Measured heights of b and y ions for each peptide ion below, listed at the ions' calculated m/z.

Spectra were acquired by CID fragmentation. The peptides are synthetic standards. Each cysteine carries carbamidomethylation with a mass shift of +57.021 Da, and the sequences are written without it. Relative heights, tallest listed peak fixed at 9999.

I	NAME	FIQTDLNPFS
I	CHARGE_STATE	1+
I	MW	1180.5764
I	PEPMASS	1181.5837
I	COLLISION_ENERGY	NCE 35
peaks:
• 350.171 — 200 y3+
• 389.218 — 300 b3+
• 464.214 — 700 y4+
• 490.266 — 300 b4+
• 577.298 — 200 y5+
• 605.293 — 1300 b5+
• 692.325 — 200 y6+
• 718.377 — 1999 b6+
• 793.373 — 1000 y7+
• 832.420 — 9999 b7+
• 921.431 — 1800 y8+
• 929.473 — 700 b8+
• 1034.515 — 100 y9+
• 1076.541 — 7001 b9+
END

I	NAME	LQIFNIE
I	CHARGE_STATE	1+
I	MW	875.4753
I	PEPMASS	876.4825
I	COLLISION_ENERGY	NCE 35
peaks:
• 261.145 — 200 y2+
• 355.234 — 400 b3+
• 375.187 — 1000 y3+
• 502.302 — 600 b4+
• 522.256 — 800 y4+
• 616.345 — 1899 b5+
• 635.340 — 1400 y5+
• 729.429 — 9999 b6+
• 763.398 — 100 y6+
END

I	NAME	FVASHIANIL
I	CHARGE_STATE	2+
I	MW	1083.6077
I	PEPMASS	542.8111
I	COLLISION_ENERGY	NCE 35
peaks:
• 245.186 — 600 y2+
• 247.144 — 600 b2+
• 318.181 — 200 b3+
• 340.708 — 300 y6++
• 359.229 — 300 y3+
• 384.224 — 300 y7++
• 405.213 — 100 b4+
• 419.743 — 300 y8++
• 420.722 — 900 b8++
• 430.266 — 300 y4+
• 469.277 — 5097 y9++
• 477.264 — 9999 b9++
• 655.356 — 400 b6+
• 680.409 — 200 y6+
• 726.393 — 1100 b7+
• 767.441 — 500 y7+
• 838.478 — 2600 y8+
• 840.436 — 3300 b8+
• 937.547 — 200 y9+
• 953.520 — 1800 b9+
END

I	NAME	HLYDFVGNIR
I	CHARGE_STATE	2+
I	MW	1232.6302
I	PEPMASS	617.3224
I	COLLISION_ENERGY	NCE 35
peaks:
• 251.150 — 3100 b2+
• 414.214 — 400 b3+
• 459.267 — 900 y4+
• 529.241 — 1200 b4+
• 530.267 — 200 b9++
• 558.336 — 700 y5+
• 676.309 — 400 b5+
• 705.404 — 2099 y6+
• 775.377 — 600 b6+
• 820.431 — 2199 y7+
• 946.442 — 200 b8+
• 983.495 — 9999 y8+
• 1059.526 — 200 b9+
• 1096.579 — 1700 y9+
END

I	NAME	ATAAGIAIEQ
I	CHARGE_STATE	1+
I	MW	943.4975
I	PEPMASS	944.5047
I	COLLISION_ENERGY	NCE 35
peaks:
• 389.203 — 225 y3+
• 460.240 — 1798 y4+
• 485.272 — 1461 b6+
• 556.309 — 4270 b7+
• 573.324 — 449 y5+
• 630.346 — 2247 y6+
• 669.393 — 8876 b8+
• 701.383 — 2247 y7+
• 772.420 — 1910 y8+
• 798.436 — 9999 b9+
• 873.468 — 225 y9+
END

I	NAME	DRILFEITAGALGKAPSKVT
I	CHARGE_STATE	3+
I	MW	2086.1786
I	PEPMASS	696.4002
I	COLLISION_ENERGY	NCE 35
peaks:
• 219.134 — 200 y2+
• 272.135 — 100 b2+
• 347.229 — 100 y3+
• 385.219 — 200 b3+
• 387.711 — 200 b6++
• 394.237 — 300 y8++
• 444.253 — 300 b7++
• 450.779 — 400 y9++
• 486.298 — 1300 y10++
• 494.777 — 800 b8++
• 498.303 — 900 b4+
• 514.809 — 200 y11++
• 530.295 — 400 b9++
• 531.314 — 1400 y5+
• 550.327 — 600 y12++
• 558.806 — 1500 b10++
• 594.325 — 2700 b11++
• 600.851 — 500 y13++
• 602.351 — 1400 y6+
• 645.372 — 1100 b5+
• 650.867 — 7099 b12++
• 657.393 — 9999 y14++
• 679.377 — 800 b13++
• 721.914 — 200 y15++
• 730.446 — 600 y7+
• 743.425 — 400 b14++
• 774.414 — 1800 b6+
• 778.943 — 3501 b15++
• 787.467 — 3501 y8+
• 795.448 — 100 y16++
• 827.470 — 300 b16++
• 870.986 — 900 b17++
• 887.499 — 1800 b7+
• 900.551 — 1100 y9+
• 908.533 — 300 y18++
• 935.033 — 7597 b18++
• 971.588 — 700 y10+
• 984.568 — 500 b19++
• 988.546 — 900 b8+
• 1028.610 — 1000 y11+
• 1059.583 — 700 b9+
• 1099.647 — 300 y12+
• 1116.605 — 700 b10+
• 1187.642 — 2199 b11+
• 1200.695 — 100 y13+
• 1300.726 — 600 b12+
• 1357.747 — 300 b13+
• 1556.880 — 100 b15+
END

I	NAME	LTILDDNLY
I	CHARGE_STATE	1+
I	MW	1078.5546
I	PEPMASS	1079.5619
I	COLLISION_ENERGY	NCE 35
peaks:
• 328.223 — 100 b3+
• 409.208 — 200 y3+
• 441.307 — 300 b4+
• 524.235 — 100 y4+
• 556.334 — 500 b5+
• 639.262 — 600 y5+
• 671.361 — 1000 b6+
• 752.346 — 1700 y6+
• 785.404 — 1800 b7+
• 865.430 — 800 y7+
• 898.488 — 9999 b8+
END

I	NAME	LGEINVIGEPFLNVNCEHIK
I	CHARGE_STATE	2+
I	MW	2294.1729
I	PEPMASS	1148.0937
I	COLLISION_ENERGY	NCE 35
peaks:
• 397.256 — 300 y3+
• 413.239 — 200 b4+
• 526.298 — 200 y4+
• 527.282 — 100 b5+
• 626.351 — 1200 b6+
• 637.322 — 100 y10++
• 686.329 — 400 y5+
• 739.435 — 1000 b7+
• 778.880 — 200 y13++
• 796.456 — 400 b8+
• 800.372 — 1100 y6+
• 835.422 — 400 y14++
• 884.956 — 100 y15++
• 899.440 — 600 y7+
• 925.499 — 1999 b9+
• 941.978 — 800 y16++
• 998.520 — 700 y17++
• 1013.483 — 1800 y8+
• 1018.499 — 400 b18++
• 1063.041 — 200 y18++
• 1075.041 — 700 b19++
• 1091.552 — 200 y19++
• 1126.567 — 1000 y9+
• 1169.620 — 200 b11+
• 1273.636 — 300 y10+
• 1282.704 — 400 b12+
• 1370.688 — 9999 y11+
• 1396.747 — 200 b13+
• 1495.816 — 400 b14+
• 1499.731 — 1000 y12+
• 1556.753 — 6000 y13+
• 1669.837 — 2800 y14+
• 1768.905 — 400 y15+
• 1769.889 — 500 b16+
• 1882.948 — 200 y16+
• 1898.932 — 100 b17+
END

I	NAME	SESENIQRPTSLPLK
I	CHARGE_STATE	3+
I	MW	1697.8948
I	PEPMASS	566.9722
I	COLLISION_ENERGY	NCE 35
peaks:
• 217.082 — 700 b2+
• 456.287 — 900 y8++
• 472.725 — 400 b8++
• 520.317 — 600 y9++
• 521.252 — 300 b9++
• 576.859 — 400 y10++
• 633.880 — 800 y11++
• 698.401 — 800 y12++
• 741.917 — 9999 y13++
• 755.466 — 500 y7+
• 776.902 — 200 b14++
END